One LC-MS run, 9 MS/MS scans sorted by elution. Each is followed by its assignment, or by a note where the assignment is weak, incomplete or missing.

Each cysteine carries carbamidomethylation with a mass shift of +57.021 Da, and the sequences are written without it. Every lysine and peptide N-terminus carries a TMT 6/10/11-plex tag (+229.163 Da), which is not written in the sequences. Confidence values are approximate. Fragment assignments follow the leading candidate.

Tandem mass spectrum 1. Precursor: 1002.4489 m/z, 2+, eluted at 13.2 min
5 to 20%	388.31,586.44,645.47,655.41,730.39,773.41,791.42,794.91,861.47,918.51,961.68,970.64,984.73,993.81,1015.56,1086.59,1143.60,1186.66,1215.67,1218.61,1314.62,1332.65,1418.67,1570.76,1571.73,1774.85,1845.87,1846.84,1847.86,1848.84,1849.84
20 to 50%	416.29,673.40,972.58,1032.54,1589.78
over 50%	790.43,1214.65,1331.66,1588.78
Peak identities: 790.43 [y7], 861.47 [y8 +A], 918.51 [y9 +G], 1032.54 [y10 +N], 1218.61 [y12 +GE], 1331.66 [y13 +P(+15.99)], 1418.67 [y14 +S], 1588.78 [y16 +P(+15.99)G], 794.91 [y16 2+], 416.29 [b2 +GE], 586.44 [b4 +P(+15.99)G], 673.40 [b5 +S], 972.58 [b8 +P(+15.99)GE], 1086.59 [b9 +N], 1143.60 [b10 +G], 1214.65 [b11 +A], 773.41 [y7-NH3], 1015.56 [y10-NH3], 1314.62 [y13-NH3], 1570.76 [y16-H2O], 1571.73 [y16-NH3], 655.41 [b5-H2O], 388.31 [a2], 645.47 [a5], 1186.66 [a11], 993.81 [precursor-H2O 2+], 791.42 [y7 iso1], 1215.67 [b11 iso1], 1332.65 [y13 iso1], 1589.78 [y16 iso1]
Peptide matches:
- GEP(+15.99)GSP(+15.99)GENGAP(+15.99)GQM(+15.99)GP(+15.99)R (0.40)
- another sequence or form (0.60)

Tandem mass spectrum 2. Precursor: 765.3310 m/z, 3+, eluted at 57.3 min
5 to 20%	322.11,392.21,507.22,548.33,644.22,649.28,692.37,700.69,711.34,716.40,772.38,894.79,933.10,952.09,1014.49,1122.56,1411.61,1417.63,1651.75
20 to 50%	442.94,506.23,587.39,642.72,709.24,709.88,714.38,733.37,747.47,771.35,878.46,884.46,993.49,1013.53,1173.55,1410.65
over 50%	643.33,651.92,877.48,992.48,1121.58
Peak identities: 392.21 [y3 +CGR], 506.23 [y4 +N], 643.33 [y5 +H], 322.11 [y5 2+], 714.38 [y6 +A], 771.35 [y7 +G], 884.46 [y8 +I], 442.94 [y8 2+], 1013.53 [y9 +E], 1173.55 [y10 +C], 587.39 [y10 2+], 651.92 [y11 2+ +E], 1417.63 [y12 +N(+0.98)], 709.24 [y12 2+], 548.33 [b3 +TGC], 649.28 [b4 +T], 877.48 [b6 +DI], 992.48 [b7 +N(+0.98)], 1121.58 [b8 +E], 1410.65 [b10 +CE], 1651.75 [b13 +IGA], 894.79 [b14 2+ +H], 952.09 [b15 2+ +N], 642.72 [y11-H2O 2+], 644.22 [y5 iso1], 772.38 [y7 iso1], 878.46 [b6 iso1], 993.49 [b7 iso1], 1014.49 [y9 iso1], 1122.56 [b8 iso1], 1411.61 [b10 iso1]
Peptide matches:
- TGCTDIN(+0.98)ECEIGAHNCGR (0.99)

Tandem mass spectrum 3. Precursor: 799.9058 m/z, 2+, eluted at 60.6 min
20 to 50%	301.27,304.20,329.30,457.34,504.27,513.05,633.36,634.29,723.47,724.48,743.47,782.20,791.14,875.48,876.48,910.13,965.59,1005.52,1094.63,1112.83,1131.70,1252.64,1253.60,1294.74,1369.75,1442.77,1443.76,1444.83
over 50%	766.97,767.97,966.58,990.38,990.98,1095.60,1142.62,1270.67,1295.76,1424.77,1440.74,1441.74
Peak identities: 304.20 [y2 +ER], 504.27 [y4 +AE], 633.36 [y5 +E], 875.48 [y7 +LE], 329.30 [b1 +V], 457.34 [b2 +Q], 723.47 [b4 +HE], 965.59 [b6 +LE], 1094.63 [b7 +E], 1294.74 [b9 +AE], 1252.64 [y10-NH3], 301.27 [a1]
Peptide matches:
- VQHELEEAEER at M+1 (0.99)

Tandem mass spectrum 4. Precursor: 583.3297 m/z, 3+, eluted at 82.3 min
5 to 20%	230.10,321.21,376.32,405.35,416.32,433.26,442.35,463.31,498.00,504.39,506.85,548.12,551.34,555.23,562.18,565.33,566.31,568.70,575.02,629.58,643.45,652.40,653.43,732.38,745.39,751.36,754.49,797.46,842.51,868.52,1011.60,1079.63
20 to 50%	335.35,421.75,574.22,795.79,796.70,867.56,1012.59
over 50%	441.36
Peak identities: 376.32 [y1 +K], 463.31 [y2 +S], 653.43 [y3 +W(+3.99)], 754.49 [y4 +T], 867.56 [y5 +I], 1079.63 [y7 +PD], 335.35 [b4 2+], 441.36 [b6 2+ +PD], 498.00 [b7 2+ +I], 643.45 [b9 2+ +TW(+3.99)], 652.40 [b4-NH3], 868.52 [y5 iso1]
Peptide matches:
- GRPEPDITW(+3.99)SK (0.90)

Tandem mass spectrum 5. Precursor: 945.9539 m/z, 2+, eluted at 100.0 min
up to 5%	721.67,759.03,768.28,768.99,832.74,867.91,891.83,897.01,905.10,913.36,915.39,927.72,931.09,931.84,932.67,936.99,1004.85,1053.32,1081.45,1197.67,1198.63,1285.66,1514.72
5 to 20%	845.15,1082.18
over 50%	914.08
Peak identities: no assignments
Peptide matches:
- M(+15.99)TQSPSSMYASLGER at M+1 (0.55)
- another sequence or form (0.45)

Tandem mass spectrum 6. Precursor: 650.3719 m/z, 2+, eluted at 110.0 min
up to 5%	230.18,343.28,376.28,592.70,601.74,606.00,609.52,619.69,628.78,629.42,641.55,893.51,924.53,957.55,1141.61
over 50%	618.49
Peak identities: 376.28 [y1 +K], 924.53 [b6], 618.49 [y3-H2O], 641.55 [precursor-H2O 2+], 619.69 [y3-H2O iso1]
Peptide matches:
- LASYMEK (0.30)
- LTM(+15.99)FGEK (0.15)
- another sequence or form (0.55)
The evidence is split between these peptides.

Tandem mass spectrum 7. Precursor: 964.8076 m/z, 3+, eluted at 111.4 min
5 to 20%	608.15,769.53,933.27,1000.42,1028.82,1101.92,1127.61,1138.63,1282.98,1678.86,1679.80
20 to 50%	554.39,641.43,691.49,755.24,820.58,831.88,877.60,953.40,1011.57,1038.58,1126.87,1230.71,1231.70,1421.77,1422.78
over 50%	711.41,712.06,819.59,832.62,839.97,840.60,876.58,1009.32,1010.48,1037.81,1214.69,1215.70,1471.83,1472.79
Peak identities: 554.39 [y6], 641.43 [y7 +S], 769.53 [y9 +GA], 953.40 [y11 +PS], 1138.63 [y13 +QG], 1421.77 [y16 +PGE], 711.41 [y16 2+], 755.24 [y17 2+ +S], 1678.86 [y19 +P(+15.99)G], 839.97 [y19 2+], 1009.32 [y23 2+], 1037.81 [y24 2+ +G], 1101.92 [y25 2+ +Q], 691.49 [b5], 819.59 [b6 +Q], 876.58 [b7 +G], 1127.61 [b10 +PPG], 1214.69 [b11 +S], 608.15 [b11 2+], 1471.83 [b14 +P(+15.99)GS], 1126.87 [b23 2+], 1282.98 [b27 2+], 1028.82 [y24-H2O 2+], 933.27 [b18-H2O 2+], 820.58 [b6 iso1], 877.60 [b7 iso1], 1215.70 [b11 iso1], 1422.78 [y16 iso1], 1472.79 [b14 iso1], 1679.80 [y19 iso1]
Peptide matches:
- GFSGLQGPPGSP(+15.99)GSPGEQGPSGASGPAGPR (0.30)
- GFSGLQGPP(+15.99)GSPGSPGEQGPSGASGPAGPR (0.05)
- another sequence or form (0.65)
Same sequence; the site is what is uncertain.

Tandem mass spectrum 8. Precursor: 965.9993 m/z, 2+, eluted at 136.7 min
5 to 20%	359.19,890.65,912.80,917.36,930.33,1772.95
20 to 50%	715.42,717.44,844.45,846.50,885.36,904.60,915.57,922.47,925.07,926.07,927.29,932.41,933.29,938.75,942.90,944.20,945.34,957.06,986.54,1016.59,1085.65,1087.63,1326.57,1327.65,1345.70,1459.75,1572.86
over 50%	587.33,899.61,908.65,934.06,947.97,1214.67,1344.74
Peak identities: 717.44 [y6], 846.50 [y7 +E], 1016.59 [y9 +AV], 1087.63 [y10 +A], 1344.74 [y12 +QE], 1459.75 [y13 +D], 1572.86 [y14 +I], 359.19 [b1 +E], 587.33 [b3 +ID], 715.42 [b4 +Q], 844.45 [b5 +E], 915.57 [b6 +A], 986.54 [b7 +A], 1085.65 [b8 +V], 1214.67 [b9 +E], 899.61 [b14 2+], 1327.65 [y12-NH3], 890.65 [b14-H2O 2+], 957.06 [precursor-H2O 2+], 1345.70 [y12 iso1]
Peptide matches:
- EIDQEAAVEVSQLRD (0.99)

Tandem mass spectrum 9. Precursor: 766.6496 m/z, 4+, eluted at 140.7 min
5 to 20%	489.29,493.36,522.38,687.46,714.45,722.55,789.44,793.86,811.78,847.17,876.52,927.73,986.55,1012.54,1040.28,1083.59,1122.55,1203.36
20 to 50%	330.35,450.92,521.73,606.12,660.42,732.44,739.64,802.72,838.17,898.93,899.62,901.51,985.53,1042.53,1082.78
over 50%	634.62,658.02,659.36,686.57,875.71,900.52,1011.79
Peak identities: 659.36 [y4], 330.35 [y4 2+], 900.52 [y7 +P(+15.99)GA], 450.92 [y7 2+], 658.02 [y11 2+], 686.57 [y12 2+ +G], 793.86 [y15 2+ +GSA], 898.93 [y17 2+ +PI], 927.73 [y18 2+ +G], 1011.79 [y20 2+ +PA], 1040.28 [y21 2+ +G], 732.44 [b6], 789.44 [b7 +G], 985.53 [b9 +PV], 1042.53 [b10 +G], 739.64 [b15 2+], 811.78 [b17 2+ +GS], 847.17 [b18 2+ +A], 875.71 [b19 2+ +G], 1082.78 [b23 2+], 1203.36 [b26 2+ +P(+15.99)GA], 714.45 [b6-H2O], 838.17 [b18-H2O 2+], 489.29 [y2 or b3], 660.42 [y4 iso1], 901.51 [y7 iso1], 986.55 [b9 iso1]
Peptide matches:
- GSDGSVGPVGPAGPIGSAGPP(+15.99)GFP(+15.99)GAP(+15.99)GP(+15.99)K (0.35)
- another sequence or form (0.65)

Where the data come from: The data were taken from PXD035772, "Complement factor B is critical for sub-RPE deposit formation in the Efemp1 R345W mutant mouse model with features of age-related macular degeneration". Sampled organism(s): Mus musculus. The study tests whether alternative complement pathway factor B (Cfb) is needed for sub-RPE deposit formation in Efemp1 R345W knock-in mice, a model with features of age-related macular degeneration. Eye proteomes from aged mice of different genotypes were compared by TMT11 multiplexed quantitative proteomics. All runs are fractions of one pooled labelled sample. Whole eyes minus lens; reduction, alkylation, ethanol-chloroform precipitation, trypsin digestion, TMT11 labelling, pooled, high-pH reversed-phase fractionation into 12 fractions, SPS-MS3 on Orbitrap Fusion Lumos. Proteins were digested with trypsin. Setup: Orbitrap Fusion Lumos, CID. Expect fragment mass errors of up to 0.5 m/z.